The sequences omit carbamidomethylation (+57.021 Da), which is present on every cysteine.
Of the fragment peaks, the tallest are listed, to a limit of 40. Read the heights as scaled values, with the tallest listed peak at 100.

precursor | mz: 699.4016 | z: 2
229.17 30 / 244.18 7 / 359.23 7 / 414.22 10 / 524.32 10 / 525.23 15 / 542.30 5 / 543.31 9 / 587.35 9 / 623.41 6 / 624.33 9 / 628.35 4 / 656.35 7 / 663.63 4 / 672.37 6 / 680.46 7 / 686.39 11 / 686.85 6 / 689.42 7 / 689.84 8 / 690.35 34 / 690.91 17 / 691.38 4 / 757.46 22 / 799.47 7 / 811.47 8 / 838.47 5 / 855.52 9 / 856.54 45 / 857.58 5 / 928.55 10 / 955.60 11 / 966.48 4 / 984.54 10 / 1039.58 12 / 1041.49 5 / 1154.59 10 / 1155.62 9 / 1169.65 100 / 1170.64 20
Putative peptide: LGGNTVVTLEGKPL (prob. 0.99)
Modified residues: none
Formula: C62H108N16O20
Calculated monoisotopic mass: 1396.7926 Da
Mass error: -2.8 ppm
Cleavages seen: 9 of 13
Stretches of unproven order: L1-G3, N4-T5, P13-L14
Peak labels: y2 = 229.17, y4 = 414.22, b6-H2O = 524.32, b6-NH3 = 525.23, b6 = 542.30, y5 = 543.31, b7-H2O = 623.41, b7-NH3 = 624.33, y6 = 656.35, prec-H2O^2 = 690.35, y7 = 757.46, b9 = 855.52, y8 = 856.54, y8 iso1 = 857.58, y9 = 955.60, b10-H2O = 966.48, b10 = 984.54, y10-NH3 = 1039.58, b11 = 1041.49, b12 = 1169.65, y11 = 1170.64

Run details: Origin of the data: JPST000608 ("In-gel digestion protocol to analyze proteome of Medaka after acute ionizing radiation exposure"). Proteolytic enzyme: trypsin. Fragment tolerance: 0.5 m/z.